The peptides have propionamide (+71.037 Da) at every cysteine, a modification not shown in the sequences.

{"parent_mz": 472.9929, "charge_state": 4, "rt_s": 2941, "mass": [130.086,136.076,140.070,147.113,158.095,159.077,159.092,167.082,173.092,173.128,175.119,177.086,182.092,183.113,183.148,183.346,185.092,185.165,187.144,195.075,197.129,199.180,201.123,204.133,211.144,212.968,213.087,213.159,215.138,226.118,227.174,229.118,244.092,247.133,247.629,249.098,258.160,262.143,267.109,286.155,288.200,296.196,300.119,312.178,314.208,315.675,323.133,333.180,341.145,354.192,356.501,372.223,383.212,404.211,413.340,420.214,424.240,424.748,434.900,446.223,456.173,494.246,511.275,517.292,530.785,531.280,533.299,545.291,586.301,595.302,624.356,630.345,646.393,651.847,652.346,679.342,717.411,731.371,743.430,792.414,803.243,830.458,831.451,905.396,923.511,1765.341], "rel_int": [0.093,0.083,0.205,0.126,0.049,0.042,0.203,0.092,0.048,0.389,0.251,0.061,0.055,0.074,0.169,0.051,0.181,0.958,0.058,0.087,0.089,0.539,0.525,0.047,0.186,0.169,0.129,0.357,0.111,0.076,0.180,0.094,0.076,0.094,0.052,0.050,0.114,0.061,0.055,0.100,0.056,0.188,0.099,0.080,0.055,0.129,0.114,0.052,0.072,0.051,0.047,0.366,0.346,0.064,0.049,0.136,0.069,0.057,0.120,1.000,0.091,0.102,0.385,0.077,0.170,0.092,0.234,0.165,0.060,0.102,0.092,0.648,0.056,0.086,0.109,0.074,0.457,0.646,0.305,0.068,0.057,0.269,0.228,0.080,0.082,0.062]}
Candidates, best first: {"ETQDLIEHGELLQAHR": "99%"}
Calculated monoisotopic mass: 1887.9439 Da | Error: -0.7 ppm | Explained intensity: 17% | Cleavages seen: 9 of 15 | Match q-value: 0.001 | Protein: Exocyst complex component 3 (EXOC3, Q0V8C2) | Protein positions: 128-143 | Species: Bos taurus | Order not fixed by the main ion series: E1-L5, G9-L11
Fragment matches: y1 175.119 | y2 312.178 | y3 383.212 | y4 511.275 | y5 624.356 | y8 923.511 | y9^2 530.785 | y9^3 354.192 | y10^2 595.302 | y11^2 651.847 | y11^3 434.900 | y1-NH3 158.095 | y4-NH3 494.246 | y4-NH3^2 247.629 | y7-H2O^2 424.748 | y10-H2O^2 586.301 | b2-H2O 213.087 | b3-H2O 341.145 | b4-H2O 456.173 | y11^2 M+1 652.346

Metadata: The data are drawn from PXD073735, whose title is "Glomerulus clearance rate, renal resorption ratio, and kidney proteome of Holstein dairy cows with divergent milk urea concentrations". The sample is from Bos taurus. Experimental condition: strain: German Holstein; material: kidney cortex and medulla; medium: total mixed ration, 15% crude protein. The sample was digested using trypsin. MS/MS acquired on Q Exactive HF.